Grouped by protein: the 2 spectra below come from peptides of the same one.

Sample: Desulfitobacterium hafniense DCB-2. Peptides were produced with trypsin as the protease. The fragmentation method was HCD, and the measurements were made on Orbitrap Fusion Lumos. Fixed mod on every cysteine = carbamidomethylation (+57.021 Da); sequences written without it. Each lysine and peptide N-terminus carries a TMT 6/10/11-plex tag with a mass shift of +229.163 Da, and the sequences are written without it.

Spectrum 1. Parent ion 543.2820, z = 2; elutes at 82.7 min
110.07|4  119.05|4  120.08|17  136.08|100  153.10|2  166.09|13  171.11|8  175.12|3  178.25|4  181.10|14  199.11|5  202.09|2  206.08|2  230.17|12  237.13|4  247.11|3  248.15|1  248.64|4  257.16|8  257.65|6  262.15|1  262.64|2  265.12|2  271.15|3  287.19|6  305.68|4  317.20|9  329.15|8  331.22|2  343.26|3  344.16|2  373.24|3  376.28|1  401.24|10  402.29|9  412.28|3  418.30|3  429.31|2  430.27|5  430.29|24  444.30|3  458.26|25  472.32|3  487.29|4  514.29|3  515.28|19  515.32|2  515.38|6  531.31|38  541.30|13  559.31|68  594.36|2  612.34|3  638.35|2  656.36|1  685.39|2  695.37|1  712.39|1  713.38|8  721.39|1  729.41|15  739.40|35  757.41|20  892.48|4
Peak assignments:
166.09,y1+ +F
329.15,y2+ +Y
287.19,b1+ +G
401.24,b2+ +N
458.26,b3+ +G
559.31,b4+ +T
656.36,b5+ +P
757.41,b6+ +T
541.30,b4-H2O+
638.35,b5-H2O+
739.40,b6-H2O+
373.24,a2+
430.27,a3+
531.31,a4+
729.41,a6+
171.11,internal TP-CO
181.10,internal TP-H2O
199.11,internal TP
237.13,internal TY-CO
247.11,internal TY-H2O
265.12,internal TY
120.08,immonium F
136.08,immonium Y
230.17,whole tag
Candidate: GNGTPTYF, probability 99%

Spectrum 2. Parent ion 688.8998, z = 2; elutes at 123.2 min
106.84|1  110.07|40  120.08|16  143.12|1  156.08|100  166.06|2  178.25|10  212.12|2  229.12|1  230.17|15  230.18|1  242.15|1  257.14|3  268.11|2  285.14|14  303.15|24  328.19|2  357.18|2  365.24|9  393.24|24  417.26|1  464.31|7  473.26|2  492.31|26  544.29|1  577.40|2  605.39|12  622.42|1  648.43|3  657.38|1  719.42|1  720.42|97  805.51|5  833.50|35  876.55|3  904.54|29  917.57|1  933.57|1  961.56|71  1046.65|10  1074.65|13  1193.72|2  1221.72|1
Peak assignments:
156.08,y1+ +H
303.15,y2+ +F
473.26,y4+ +GL
544.29,y5+ +A
657.38,y6+ +L
393.24,b1+ +Y
492.31,b2+ +V
605.39,b3+ +L
720.42,b4+ +D
833.50,b5+ +L
904.54,b6+ +A
961.56,b7+ +G
1074.65,b8+ +L
1221.72,b9+ +F
285.14,y2-H2O+
365.24,a1+
464.31,a2+
577.40,a3+
805.51,a5+
876.55,a6+
933.57,a7+
1046.65,a8+
1193.72,a9+
229.12,internal LD
242.15,internal LAG
328.19,internal VLD
357.18,internal DLAG
110.07,immonium H
120.08,immonium F
230.17,whole tag
Candidate: YVLDLAGLFH, probability 99%

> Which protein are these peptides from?
Arginine--tRNA ligase (argS, B8FZ89).

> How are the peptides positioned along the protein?
GNGTPTYF (313-320), YVLDLAGLFH (507-516).

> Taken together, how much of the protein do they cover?
Sequence coverage is 3% (18 of 561 residues).